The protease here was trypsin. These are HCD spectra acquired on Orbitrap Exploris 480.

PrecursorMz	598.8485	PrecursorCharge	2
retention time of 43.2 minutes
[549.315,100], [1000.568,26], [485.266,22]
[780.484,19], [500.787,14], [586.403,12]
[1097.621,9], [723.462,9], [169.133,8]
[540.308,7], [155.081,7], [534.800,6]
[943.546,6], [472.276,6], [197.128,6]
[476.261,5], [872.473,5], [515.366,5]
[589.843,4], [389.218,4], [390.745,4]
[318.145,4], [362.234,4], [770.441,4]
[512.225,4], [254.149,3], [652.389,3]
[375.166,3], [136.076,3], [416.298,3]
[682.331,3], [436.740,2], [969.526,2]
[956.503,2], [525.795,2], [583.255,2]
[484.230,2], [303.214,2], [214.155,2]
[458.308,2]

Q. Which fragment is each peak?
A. y2 (303.214) | y3 (416.298) | y4 (515.366) | y5 (586.403) | y6 (723.462) | y6^2 (362.234) | y7 (780.484) | y7^2 (390.745) | y8 (943.546) | y8^2 (472.276) | y9 (1000.568) | y9^2 (500.787) | y10 (1097.621) | y10^2 (549.315) | b2 (197.128) | b3 (254.149) | b7 (682.331) | b10^2 (525.795) | a2 (169.133) | parent-H2O^2 (589.843) | internal PG (155.081) | internal PGY (318.145) | internal PGYG (375.166) | internal PGYGH (512.225) | Y immonium (136.076)

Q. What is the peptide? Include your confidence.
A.
1) VPGYGHAVLRK - almost certain